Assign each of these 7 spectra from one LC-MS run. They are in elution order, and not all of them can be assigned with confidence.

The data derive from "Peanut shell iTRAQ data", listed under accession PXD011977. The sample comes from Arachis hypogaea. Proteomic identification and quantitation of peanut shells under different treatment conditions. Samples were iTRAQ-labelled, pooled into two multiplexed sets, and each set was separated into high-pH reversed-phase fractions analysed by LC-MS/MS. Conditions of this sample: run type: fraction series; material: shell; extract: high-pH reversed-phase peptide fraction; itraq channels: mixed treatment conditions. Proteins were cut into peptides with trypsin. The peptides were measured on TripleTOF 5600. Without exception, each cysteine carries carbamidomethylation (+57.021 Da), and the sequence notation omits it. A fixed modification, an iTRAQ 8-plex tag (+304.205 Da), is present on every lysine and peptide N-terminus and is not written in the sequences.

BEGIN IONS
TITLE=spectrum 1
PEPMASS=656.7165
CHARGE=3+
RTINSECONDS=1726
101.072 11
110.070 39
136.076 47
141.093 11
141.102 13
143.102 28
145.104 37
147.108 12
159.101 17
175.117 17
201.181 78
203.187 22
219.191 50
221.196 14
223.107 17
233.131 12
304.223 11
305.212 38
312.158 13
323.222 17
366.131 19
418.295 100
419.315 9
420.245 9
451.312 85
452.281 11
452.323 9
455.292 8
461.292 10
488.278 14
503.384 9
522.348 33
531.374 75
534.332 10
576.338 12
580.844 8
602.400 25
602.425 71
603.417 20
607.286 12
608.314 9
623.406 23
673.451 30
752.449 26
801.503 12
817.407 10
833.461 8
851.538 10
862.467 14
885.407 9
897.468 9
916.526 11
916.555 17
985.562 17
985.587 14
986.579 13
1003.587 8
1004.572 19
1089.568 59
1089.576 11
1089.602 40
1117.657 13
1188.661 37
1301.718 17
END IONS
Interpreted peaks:
mz,ion
451.312,y1 +K
522.348,y2 +A
623.406,y3 +T
752.449,y4 +E
418.295,b1 +L
531.374,b2 +I
602.425,b3 +A
673.451,b4 +A
801.503,b5 +Q
916.555,b6 +D
1003.587,b7 +S
985.562,b7-H2O
503.384,a2
101.072,Imm-Q
305.212,intact tag
Best candidate: LIAAQDSLVETAK isolated at M+1 [more likely than not, 70%]
Neutral mass: 1967.128 Da (M+1 peak)

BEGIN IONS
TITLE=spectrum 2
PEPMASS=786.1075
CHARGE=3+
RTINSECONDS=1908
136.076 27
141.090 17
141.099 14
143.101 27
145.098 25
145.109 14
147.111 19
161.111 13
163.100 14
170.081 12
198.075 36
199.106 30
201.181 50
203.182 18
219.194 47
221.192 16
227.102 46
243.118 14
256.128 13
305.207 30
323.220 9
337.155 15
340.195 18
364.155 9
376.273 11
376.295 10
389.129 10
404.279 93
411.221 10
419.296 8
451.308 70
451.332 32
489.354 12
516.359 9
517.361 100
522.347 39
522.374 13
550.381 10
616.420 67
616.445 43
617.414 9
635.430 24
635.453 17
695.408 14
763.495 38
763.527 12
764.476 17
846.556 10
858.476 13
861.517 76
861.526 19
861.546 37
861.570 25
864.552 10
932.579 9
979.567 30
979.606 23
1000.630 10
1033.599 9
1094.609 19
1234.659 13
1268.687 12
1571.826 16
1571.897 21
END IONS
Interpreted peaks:
mz,ion
451.308,y1 +K
522.347,y2 +A
635.430,y3 +L
764.476,y4 +E
861.526,y5 +P
932.579,y6 +A
1033.599,y7 +T
404.279,b1 +V
517.361,b2 +I
616.445,b3 +V
763.495,b4 +F
864.552,b5 +T
979.567,b6 +D
1094.609,b7 +N(deam)
846.556,b5-H2O
1234.659,b9-H2O
389.129,TDN(deam)G internal
411.221,APEL internal
Best candidate: VIVFTDN(deam)GTATAPELAK [highly likely, 90%]
Neutral mass: 2355.301 Da

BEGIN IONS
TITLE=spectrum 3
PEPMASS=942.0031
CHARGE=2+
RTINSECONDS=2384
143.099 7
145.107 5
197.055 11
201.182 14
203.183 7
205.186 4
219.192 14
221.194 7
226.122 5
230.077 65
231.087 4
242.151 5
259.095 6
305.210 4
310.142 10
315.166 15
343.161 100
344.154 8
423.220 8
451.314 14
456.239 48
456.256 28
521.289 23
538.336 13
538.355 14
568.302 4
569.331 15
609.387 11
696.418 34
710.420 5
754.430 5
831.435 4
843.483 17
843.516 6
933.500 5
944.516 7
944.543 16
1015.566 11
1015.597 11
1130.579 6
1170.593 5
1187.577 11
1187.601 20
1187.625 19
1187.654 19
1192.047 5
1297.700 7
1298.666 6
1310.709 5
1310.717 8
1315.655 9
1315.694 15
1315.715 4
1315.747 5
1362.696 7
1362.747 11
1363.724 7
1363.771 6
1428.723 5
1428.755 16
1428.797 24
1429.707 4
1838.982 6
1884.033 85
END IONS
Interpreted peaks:
mz,ion
831.435,y9
944.516,y10 +L
1015.566,y11 +A
1362.747,y14 +FLS
521.289,b2 +TN(deam)
933.500,parent-NH3++
Best candidate: TN(deam)FLSALSGVGSTPAR [about even, 50%]
Neutral mass: 1881.992 Da

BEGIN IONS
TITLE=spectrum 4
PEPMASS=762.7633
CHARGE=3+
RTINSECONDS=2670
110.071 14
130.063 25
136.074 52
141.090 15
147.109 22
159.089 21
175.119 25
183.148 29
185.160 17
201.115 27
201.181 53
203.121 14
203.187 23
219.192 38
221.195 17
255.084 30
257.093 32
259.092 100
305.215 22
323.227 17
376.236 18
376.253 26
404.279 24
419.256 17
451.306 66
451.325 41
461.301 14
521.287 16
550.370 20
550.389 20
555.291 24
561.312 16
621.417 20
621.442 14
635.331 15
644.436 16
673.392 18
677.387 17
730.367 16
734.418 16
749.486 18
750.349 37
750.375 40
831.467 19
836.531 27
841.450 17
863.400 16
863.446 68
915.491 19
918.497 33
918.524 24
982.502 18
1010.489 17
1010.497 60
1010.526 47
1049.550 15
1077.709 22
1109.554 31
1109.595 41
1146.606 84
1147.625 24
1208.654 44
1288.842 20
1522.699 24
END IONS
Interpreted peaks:
mz,ion
451.325,y1 +K
550.389,y2 +V
621.417,y3 +A
749.486,y5 +GA
521.287,b2 +N(deam)T
635.331,b3 +N
750.349,b4 +D
863.446,b5 +I
1010.497,b6 +F
1109.595,b7 +V
1208.654,b8 +V
305.215,intact tag
Best candidate: N(deam)TNDIFVVLESGAAVK [about even, 50%] or NTN(deam)DIFVVLESGAAVK [about even, 40%]
These differ only in where the modification sits.
Neutral mass: 2285.268 Da

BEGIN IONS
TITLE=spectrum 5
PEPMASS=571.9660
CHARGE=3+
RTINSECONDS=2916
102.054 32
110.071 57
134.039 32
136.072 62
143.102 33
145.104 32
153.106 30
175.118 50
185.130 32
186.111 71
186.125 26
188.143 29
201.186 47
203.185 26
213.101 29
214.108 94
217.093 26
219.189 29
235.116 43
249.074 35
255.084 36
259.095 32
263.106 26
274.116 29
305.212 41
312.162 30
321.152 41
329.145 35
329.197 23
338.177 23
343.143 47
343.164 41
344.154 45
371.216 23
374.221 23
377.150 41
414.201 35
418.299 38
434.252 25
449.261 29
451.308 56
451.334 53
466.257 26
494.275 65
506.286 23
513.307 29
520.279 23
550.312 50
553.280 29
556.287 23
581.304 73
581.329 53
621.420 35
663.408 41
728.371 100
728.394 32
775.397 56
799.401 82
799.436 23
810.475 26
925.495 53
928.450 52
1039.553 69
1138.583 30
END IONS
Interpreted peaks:
mz,ion
249.074,y2 +DD
449.261,b2 +SG
550.312,b3 +T
663.408,b4 +L
810.475,b5 +F
925.495,b6 +D
1039.553,b7 +N
1138.583,b8 +V
305.212,intact tag
Best candidate: SGTLFDNVLLTDD [highly likely, 85%]
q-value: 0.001; Neutral mass: 1712.876 Da

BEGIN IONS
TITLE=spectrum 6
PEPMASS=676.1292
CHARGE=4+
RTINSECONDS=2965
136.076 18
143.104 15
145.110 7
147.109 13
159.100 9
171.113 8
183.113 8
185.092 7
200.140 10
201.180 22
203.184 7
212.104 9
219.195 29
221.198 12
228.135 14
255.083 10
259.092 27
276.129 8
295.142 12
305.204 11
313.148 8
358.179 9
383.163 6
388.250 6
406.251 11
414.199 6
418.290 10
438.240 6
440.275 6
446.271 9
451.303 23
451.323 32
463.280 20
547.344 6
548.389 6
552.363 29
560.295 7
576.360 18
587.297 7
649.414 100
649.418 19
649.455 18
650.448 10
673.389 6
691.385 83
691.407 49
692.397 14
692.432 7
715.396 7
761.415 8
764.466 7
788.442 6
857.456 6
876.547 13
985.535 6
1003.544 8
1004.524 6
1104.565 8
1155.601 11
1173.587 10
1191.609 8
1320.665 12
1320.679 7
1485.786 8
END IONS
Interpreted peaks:
mz,ion
451.323,y1 +K
552.363,y2 +T
649.418,y3 +P
876.547,y5 +NI
406.251,b1 +T
463.280,b2 +G
576.360,b3 +L
691.385,b4 +D
788.442,b5 +P
1003.544,b7 +SQ
1104.565,b8 +T
1191.609,b9 +S
673.389,b4-H2O
857.456,b6-H2O
985.535,b7-H2O
1173.587,b9-H2O
1320.679,b10-H2O
313.148,PSQ internal
414.199,PSQT internal
Best candidate: TGLDPSQTSFFQVLNIPTK [almost certain, 99%]
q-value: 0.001; Neutral mass: 2700.488 Da

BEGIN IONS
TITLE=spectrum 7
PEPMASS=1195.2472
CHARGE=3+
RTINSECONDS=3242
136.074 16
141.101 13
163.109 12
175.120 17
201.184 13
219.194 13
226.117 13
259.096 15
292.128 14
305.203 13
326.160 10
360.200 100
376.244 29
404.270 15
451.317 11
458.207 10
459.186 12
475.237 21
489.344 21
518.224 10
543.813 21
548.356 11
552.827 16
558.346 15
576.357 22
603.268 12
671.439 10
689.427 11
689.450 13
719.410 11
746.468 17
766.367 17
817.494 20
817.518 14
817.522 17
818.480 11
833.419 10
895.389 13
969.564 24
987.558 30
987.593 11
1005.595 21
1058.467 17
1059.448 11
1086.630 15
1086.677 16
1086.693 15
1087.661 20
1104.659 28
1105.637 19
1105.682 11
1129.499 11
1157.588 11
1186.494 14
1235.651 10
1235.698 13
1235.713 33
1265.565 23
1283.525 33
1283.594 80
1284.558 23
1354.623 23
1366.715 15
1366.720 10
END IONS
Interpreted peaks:
mz,ion
175.120,y1 +R
360.200,y3 +GQ
895.389,y7
1058.467,y8 +Y
1129.499,y9 +A
1186.494,y10 +G
1354.623,y12 +AP
376.244,b1 +A
576.357,b3 +LS
689.450,b4 +L
746.468,b5 +G
817.518,b6 +A
1005.595,b8 +ST
1104.659,b9 +V
1235.698,b10 +M
1366.720,b11 +M
458.207,y4-NH3
1265.565,y11-H2O
558.346,b3-H2O
671.439,b4-H2O
987.593,b8-H2O
1086.630,b9-H2O
226.117,APG internal
292.128,GSF internal
518.224,PGAYE internal
136.074,Imm-Y
Best candidate: ALSLGASTVMMGSFLAGSNEAPGAYEYQN(deam)GQR isolated at M+1 [highly likely, 90%]
Neutral mass: 3582.720 Da (M+1 peak)